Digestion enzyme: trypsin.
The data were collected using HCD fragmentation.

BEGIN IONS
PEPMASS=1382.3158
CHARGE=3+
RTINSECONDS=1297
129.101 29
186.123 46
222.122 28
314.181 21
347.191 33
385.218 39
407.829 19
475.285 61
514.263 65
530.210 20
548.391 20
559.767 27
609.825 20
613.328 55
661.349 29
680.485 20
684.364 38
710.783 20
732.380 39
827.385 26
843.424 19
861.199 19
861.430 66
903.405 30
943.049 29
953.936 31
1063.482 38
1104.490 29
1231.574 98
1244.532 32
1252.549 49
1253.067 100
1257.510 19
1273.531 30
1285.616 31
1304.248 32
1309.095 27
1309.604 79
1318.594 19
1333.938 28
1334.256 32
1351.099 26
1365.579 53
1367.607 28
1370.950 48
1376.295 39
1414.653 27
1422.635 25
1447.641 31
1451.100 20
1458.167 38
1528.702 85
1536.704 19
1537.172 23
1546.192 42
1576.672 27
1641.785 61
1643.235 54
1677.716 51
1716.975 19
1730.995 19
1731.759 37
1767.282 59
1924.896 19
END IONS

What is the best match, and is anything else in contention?
GKQAEVANQETKEDLPAENGETKTEESPASDEAGEKEAK
Probability correct: 99%
Alternatives: nothing close

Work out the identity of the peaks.
y3 +EAK = 347.191 | y4 +K = 475.285 | y6 +GE = 661.349 | y7 +A = 732.380 | y8 +E = 861.430 | y10 +SD = 1063.482 | y12 +PA = 1231.574 | y13 +S = 1318.594 | y14 +E = 1447.641 | y15 +E = 1576.672 | y16 +T = 1677.716 | y17++ +K = 903.405 | y18++ +T = 953.936 | y24++ = 1252.549 | y25++ +L = 1309.095 | b2 +GK = 186.123 | b3 +Q = 314.181 | b4 +A = 385.218 | b5 +E = 514.263 | b6 +V = 613.328 | b7 +A = 684.364 | b14 = 1528.702 | b15 +L = 1641.785 | y1-H2O = 129.101 | y8-H2O = 843.424 | y27-NH3++ = 1422.635 | y29-H2O++ = 1536.704 | y29-NH3++ = 1537.172 | prec-H2O+++ = 1376.295 | y25++ isotope = 1309.604

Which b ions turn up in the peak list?
b2, b3, b4, b5, b6, b7, b14 and b15.

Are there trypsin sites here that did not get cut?
Uncut after K2, K12, K23 and K36; total 4.

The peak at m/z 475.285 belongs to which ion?
The signal at m/z 475.285 is annotated y4: the last 4 residues (KEAK), charge 1+.

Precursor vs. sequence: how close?
Taking 1382.3141 as the calculated m/z, the error equals +1.3 ppm.